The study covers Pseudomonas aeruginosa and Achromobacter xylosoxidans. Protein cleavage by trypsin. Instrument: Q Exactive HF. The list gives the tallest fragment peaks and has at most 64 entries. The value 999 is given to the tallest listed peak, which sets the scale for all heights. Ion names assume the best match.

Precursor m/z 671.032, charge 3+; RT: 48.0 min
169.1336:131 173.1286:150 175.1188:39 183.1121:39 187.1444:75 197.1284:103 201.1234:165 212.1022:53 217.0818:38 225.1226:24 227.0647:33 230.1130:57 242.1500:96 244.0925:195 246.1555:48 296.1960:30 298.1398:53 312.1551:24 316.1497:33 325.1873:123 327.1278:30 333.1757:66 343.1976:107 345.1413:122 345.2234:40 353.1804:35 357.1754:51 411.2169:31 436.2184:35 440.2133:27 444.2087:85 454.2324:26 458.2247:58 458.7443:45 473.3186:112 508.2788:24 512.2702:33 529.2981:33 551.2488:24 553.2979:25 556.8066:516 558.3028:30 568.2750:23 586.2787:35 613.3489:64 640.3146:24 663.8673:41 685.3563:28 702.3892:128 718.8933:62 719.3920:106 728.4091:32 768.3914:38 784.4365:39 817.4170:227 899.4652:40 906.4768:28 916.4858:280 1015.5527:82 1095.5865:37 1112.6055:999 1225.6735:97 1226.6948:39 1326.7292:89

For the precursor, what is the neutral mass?
Computed: 2010.074 Da. Method: (m/z − 1.00728) × 3.

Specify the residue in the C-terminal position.
Arginine, i.e. R.

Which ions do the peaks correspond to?
169.1336 -> int PV-CO | 173.1286 -> a2 | 175.1188 -> y1 | 183.1121 -> b2-H2O | 197.1284 -> int PV | 201.1234 -> b2 | 212.1022 -> int QT-H2O | 217.0818 -> int TD | 230.1130 -> int QT | 242.1500 -> int QL | 244.0925 -> int DQ | 246.1555 -> y2 | 296.1960 -> int PVV | 298.1398 -> b3-H2O | 316.1497 -> b3 | 325.1873 -> int LQT-H2O | 327.1278 -> int TDQ-H2O | 343.1976 -> int LQT | 345.1413 -> int TDQ | 345.2234 -> y3 | 357.1754 -> int DQL | 444.2087 -> b4 | 458.2247 -> int TDQL | 458.7443 -> y8^2 | 473.3186 -> y4 | 508.2788 -> y9^2 | 556.8066 -> y10^2 | 613.3489 -> y11^2 | 663.8673 -> y12^2 | 685.3563 -> b6 | 702.3892 -> y6 | 718.8933 -> y13-H2O^2 | 719.3920 -> y13-NH3^2 | 768.3914 -> b7-H2O | 784.4365 -> y14^2 | 817.4170 -> y7 | 899.4652 -> y8-NH3 | 916.4858 -> y8 | 1015.5527 -> y9 | 1112.6055 -> y10 | 1326.7292 -> y12

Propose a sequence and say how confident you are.
VTDQLQTLPVVDNDKVAR - almost certain

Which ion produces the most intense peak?
m/z 1112.6055 is identified as y10, representing the last 10 residues (PVVDNDKVAR), charge 1+.